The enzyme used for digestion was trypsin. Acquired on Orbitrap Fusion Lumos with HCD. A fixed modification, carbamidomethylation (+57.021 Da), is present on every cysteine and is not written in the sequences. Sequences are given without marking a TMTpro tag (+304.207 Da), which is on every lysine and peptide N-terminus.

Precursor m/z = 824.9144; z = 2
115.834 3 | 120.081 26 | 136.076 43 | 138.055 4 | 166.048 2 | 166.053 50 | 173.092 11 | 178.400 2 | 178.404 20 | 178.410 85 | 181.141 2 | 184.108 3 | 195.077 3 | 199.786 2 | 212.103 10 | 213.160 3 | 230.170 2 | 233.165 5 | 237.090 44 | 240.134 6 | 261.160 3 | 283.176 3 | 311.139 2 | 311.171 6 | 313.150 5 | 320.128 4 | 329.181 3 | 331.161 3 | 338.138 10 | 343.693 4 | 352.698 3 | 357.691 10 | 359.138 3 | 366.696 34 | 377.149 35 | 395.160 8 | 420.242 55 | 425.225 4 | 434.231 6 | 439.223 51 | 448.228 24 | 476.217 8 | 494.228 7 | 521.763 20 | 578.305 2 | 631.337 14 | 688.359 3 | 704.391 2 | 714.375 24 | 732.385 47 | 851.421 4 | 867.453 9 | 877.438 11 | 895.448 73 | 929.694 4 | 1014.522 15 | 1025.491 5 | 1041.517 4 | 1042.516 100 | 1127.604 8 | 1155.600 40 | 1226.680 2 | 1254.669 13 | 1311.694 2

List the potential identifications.
DPNTYFIVGTAM(ox)
Estimated confidence: 99%

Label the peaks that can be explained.
y1 = 166.053 | y2 = 237.090 | y3 = 338.138 | y4 = 395.160 | y5 = 494.228 | b1 = 420.242 | b3 = 631.337 | b4 = 732.385 | b5 = 895.448 | b6 = 1042.516 | b7 = 1155.600 | b8 = 1254.669 | b9 = 1311.694 | y2-CH4SO = 173.092 | y3-H2O = 320.128 | y4-CH4SO = 331.161 | y4-H2O = 377.149 | y5-H2O = 476.217 | b4-H2O = 714.375 | b5-H2O = 877.438 | b6-NH3 = 1025.491 | a4 = 704.391 | a5 = 867.453 | a6 = 1014.522 | a7 = 1127.604 | a8 = 1226.680 | internal-PN-CO = 184.108 | internal-PN = 212.103 | internal-IV = 213.160 | internal-FI-CO = 233.165 | internal-FI = 261.160 | internal-YF = 311.139 | internal-PNT = 313.150 | internal-VGTA = 329.181 | imm(F) = 120.081 | imm(Y) = 136.076

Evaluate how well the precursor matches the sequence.
Error in ppm: +0.2 (calculated m/z 824.9142).